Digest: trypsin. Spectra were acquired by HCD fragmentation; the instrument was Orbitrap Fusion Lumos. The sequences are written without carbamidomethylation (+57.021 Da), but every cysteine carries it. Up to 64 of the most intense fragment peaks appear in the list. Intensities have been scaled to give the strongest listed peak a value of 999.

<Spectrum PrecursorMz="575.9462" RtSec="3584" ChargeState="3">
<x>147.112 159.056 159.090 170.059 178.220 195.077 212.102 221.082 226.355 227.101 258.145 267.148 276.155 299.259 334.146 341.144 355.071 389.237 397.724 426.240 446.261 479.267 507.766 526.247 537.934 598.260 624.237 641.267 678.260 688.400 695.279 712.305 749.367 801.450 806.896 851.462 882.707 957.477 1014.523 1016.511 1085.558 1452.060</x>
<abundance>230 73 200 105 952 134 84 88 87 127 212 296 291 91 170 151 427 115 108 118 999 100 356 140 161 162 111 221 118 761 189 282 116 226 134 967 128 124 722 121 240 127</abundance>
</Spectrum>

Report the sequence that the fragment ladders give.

Precursor: m/z 575.9462; charge: 3+; neutral mass: 1724.817 Da.

y series, C-terminal end first, starting from the mass of water plus a proton (19.018):
y1 147.112: +128.094 = K
y2 276.155: +129.043 = E
y3 389.237: +113.082 = L/I
y4 446.261: +57.024 = G
y 688.400: +242.139 = a mass that would fit E + L/I, or K + N
y 851.462: +163.062 = Y
y 1014.523: +163.061 = Y
y 1085.558: +71.035 = A
What remains between the final y ion and the whole peptide (MH+)? 640.27 = a stretch that the mass alone does not identify

Series: b; read from: N-terminus; start: a proton (1.007):
b2 212.102: +211.095 = a mass that would fit N + P
b3 341.144: +129.042 = E
b5 641.267: +300.123 = a mass that would fit H + Y, or N + W
b6 712.305: +71.038 = A

Combined: (211.095 Da)E(300.123 Da)AYY(242.139 Da)GLEK. These steps give only the mass of each gap. L = Leu or Ile.

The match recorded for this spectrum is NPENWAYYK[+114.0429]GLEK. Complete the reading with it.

211.095 Da is NP, whose residues add up to 211.096.
300.123 Da is NW, whose residues add up to 300.122.
242.139 Da is K[+114.0429], whose residues add up to 242.138.
Total: 1724.816 Da calculated, 1724.817 Da from the precursor.

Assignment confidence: 99%
Identified fragments: y1 = 147.112, Imm-W = 159.090, b2-NH3 = 195.077, b2 = 212.102, int. PE = 227.101, y2-H2O = 258.145, y2 = 276.155, b3 = 341.144, y3 = 389.237, y6++ = 426.240, y4 = 446.261, y7++ = 507.766, y12+++ = 537.934, int. PENWA = 598.260, b5-NH3 = 624.237, b5 = 641.267, y5 = 688.400, b6-NH3 = 695.279, b6 = 712.305, y6 = 851.462, y7 = 1014.523, y8 = 1085.558